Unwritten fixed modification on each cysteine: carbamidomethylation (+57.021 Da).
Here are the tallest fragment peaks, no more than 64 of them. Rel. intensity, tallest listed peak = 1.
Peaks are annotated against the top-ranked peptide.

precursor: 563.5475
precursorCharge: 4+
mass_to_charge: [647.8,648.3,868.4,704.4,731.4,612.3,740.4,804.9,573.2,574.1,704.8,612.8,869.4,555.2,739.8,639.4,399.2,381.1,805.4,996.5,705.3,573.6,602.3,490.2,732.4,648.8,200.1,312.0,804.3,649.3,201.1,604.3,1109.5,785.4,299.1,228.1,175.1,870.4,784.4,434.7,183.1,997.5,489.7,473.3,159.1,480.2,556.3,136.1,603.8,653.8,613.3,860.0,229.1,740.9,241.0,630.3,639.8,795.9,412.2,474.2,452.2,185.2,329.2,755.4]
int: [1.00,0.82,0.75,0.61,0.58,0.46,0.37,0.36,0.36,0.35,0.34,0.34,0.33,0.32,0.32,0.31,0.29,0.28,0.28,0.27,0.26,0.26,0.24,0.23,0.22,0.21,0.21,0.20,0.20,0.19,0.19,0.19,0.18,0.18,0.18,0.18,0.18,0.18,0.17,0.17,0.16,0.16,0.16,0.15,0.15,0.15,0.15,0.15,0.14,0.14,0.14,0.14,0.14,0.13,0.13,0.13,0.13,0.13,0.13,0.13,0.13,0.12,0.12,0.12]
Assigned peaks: 175.1 y1 +R; 473.3 y4 +LGK; 602.3 y5 +E; 731.4 y6 +E; 868.4 y7 +H; 434.7 y7(2+); 996.5 y8 +Q; 1109.5 y9 +L; 555.2 y9(2+); 612.3 y10(2+) +N; 647.8 y11(2+) +A; 704.4 y12(2+) +I; 740.4 y13(2+) +A; 804.9 y14(2+) +E; 312.0 b3-H2O; 399.2 b4-H2O; 755.4 b7-H2O; 732.4 y6 M+1; 869.4 y7 M+1; 997.5 y8 M+1
Plausible peptides:
- ESLSVQEAIANLQHEELGKR (0.99)
Formula: C95H159N29O34 | Calculated monoisotopic mass: 2250.1604 Da | Error: +0.2 ppm | Share of listed intensity explained: 43% | Backbone bonds with an ion: 12 of 19 | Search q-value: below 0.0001 | Taxon: Trichodesmium erythraeum | Observed mass: 2250.161 Da | Order taken from the database: E1-Q6, L17-K19

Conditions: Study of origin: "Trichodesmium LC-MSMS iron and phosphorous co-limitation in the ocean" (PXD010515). The specimen is from Trichodesmium erythraeum IMS101. Conditions of this sample: strain: IMS101. Digest: trypsin. MS/MS acquired on Orbitrap Fusion. Fragments were measured at unit resolution, so match them within 0.5 m/z.